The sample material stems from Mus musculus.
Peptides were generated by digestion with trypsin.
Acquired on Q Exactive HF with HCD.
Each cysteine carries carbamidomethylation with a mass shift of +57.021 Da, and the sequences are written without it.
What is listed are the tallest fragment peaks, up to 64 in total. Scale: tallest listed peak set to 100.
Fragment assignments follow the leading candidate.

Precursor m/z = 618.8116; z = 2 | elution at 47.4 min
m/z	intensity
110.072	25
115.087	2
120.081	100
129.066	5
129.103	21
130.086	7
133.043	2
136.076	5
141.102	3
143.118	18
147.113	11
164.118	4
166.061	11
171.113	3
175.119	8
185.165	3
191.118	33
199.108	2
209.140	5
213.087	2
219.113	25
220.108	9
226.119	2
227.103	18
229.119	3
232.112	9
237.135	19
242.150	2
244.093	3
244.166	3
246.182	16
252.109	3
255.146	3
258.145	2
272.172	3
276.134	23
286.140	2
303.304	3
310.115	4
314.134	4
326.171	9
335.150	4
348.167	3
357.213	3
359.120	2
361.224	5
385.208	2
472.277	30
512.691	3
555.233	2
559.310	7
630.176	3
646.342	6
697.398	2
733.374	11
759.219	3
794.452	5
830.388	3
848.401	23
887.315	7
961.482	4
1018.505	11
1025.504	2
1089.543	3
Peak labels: 147.11 -> y1 +K, 246.18 -> y2 +V, 472.28 -> y4 +PE, 559.31 -> y5 +S, 646.34 -> y6 +S, 733.37 -> y7 +S, 848.40 -> y8 +D, 961.48 -> y9 +I, 1018.51 -> y10 +G, 1089.54 -> y11 +A, 219.11 -> b2 +FA, 276.13 -> b3 +G, 129.10 -> y1-H2O, 130.09 -> y1-NH3, 357.21 -> y3-H2O, 830.39 -> y8-H2O, 191.12 -> a2, 129.07 -> int(AG), 143.12 -> int(GI-CO), 171.11 -> int(GI), 199.11 -> int(PE-CO), 227.10 -> int(PE), 229.12 -> int(ID), 242.15 -> int(AGI), 286.14 -> int(GID), 314.13 -> int(SPE), 326.17 -> int(PEV), 120.08 -> immonium F
Possible identities:
  FAGIDSSSPEVK: confident
Modifications: none
Formula: C54H85N13O20
Calculated mass: 1235.6034 Da
Mass error: +4.3 ppm
Cleavages seen: 10 of 11
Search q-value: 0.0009
From protein: Poly(rC)-binding protein 1 (Pcbp1, P60335)
Residues: 257-268
Observed mass: 1235.609 Da